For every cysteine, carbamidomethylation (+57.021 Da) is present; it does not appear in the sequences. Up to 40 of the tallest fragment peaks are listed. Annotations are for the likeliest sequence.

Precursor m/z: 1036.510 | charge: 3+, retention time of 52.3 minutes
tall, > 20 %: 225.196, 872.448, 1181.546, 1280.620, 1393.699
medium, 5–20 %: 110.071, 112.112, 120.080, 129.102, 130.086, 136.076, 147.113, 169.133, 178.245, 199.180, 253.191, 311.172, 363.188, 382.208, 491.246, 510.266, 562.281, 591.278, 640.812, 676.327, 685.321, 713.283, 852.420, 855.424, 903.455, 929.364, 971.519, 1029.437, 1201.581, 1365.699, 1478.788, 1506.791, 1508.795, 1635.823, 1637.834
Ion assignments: 147.113: y1 +K | 363.188: y3 +SE | 491.246: y4 +Q | 562.281: y5 +A | 676.327: y6 +N | 872.448: y8 +PV | 971.519: y9 +V | 253.191: b2 +[Delta:H(2)C(2)]-II | 903.455: b7 | 1181.546: b9 +YD | 591.278: b9^2 | 1280.620: b10 +V | 640.812: b10^2 | 1393.699: b11 +L | 1506.791: b12 +I | 1635.823: b13 +E | 129.102: y1-H2O | 130.086: y1-NH3 | 855.424: y8-NH3 | 112.112: a1 | 225.196: a2 | 1365.699: a11 | 1478.788: a12 | 311.172: internal NVP | 382.208: internal PVNA | 510.266: internal PVNAQ | 136.076: imm(Y)
Possible sequences:
#1 [Delta:H(2)C(2)]-IITDYRDYDVLIEGNTDNVPVNAQSEK, probability 0.80
Observed mass: 3106.508 Da

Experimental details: The sample was sourced from Prevotella intermedia ATCC 25611 = DSM 20706. Peptides were produced with trypsin as the protease. Measured on Orbitrap Fusion Lumos.